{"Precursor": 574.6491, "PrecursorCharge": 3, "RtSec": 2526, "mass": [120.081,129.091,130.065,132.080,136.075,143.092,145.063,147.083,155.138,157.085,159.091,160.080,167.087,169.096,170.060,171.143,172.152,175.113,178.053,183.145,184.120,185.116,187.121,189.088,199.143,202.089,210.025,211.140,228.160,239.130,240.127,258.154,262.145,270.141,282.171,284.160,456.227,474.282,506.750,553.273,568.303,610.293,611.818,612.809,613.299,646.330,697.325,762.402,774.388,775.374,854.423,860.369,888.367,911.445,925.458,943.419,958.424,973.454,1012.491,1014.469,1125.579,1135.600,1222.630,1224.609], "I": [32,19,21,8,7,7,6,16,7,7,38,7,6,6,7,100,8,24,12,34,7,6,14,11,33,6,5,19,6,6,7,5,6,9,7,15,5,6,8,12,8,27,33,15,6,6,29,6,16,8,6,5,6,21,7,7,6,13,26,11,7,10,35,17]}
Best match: VVSTLPITHQD(cam)WLR, 0.90
Modified residues: carbamidomethylation on D11
Molecular formula: C78H124N22O22
Theoretical neutral mass: 1720.9261 Da
Error: -0.3 ppm
Residues whose order the peaks leave open: S3-L5, W12-R14
Peak assignments:
mz,ion
159.091,imm. W
1222.630,y9
611.818,y9++
199.143,b2
1012.491,y7
911.445,y6
774.388,y5
506.750,y7++
1125.579,y8
646.330,y4
762.402,y12++
474.282,y3
456.227,y6++

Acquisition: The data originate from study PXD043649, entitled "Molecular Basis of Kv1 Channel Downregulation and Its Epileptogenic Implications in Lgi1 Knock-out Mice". Species of origin: Mus musculus. Experimental condition: extract: anti-Kv1.2 immunoprecipitate (CHAPS-solubilised). Protein digestion was performed with trypsin. The peptides were measured on Q Exactive.